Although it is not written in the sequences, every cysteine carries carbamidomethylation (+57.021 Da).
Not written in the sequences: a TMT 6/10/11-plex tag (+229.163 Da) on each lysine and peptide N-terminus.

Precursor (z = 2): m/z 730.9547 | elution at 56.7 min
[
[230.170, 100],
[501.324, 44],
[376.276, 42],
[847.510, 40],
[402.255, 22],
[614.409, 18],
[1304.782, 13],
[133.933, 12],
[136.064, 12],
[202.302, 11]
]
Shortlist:
#1 TAVLSALAEK 90%
Chemical formula: C60[13C]8H119N13[15N]2O19 | Matched intensity: 84% | Cleavages seen: 4 of 9 | Observed mass: 1459.895 Da | Residues whose order the peaks leave open: T1-A2, S5-E9
Peak identities:
[
[230.170, 100] tag ion,
[501.324, 44] b3,
[376.276, 42] y1,
[847.510, 40] y6,
[402.255, 22] b2,
[614.409, 18] b4,
[1304.782, 13] ?,
[133.933, 12] ?,
[136.064, 12] ?,
[202.302, 11] ?
]

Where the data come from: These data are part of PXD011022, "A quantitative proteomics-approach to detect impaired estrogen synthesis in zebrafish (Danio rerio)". Organism: Danio rerio. The sample: material: liver; time: 21 days exposure. The proteins had been digested by trypsin. For these measurements the instrument was Q Exactive.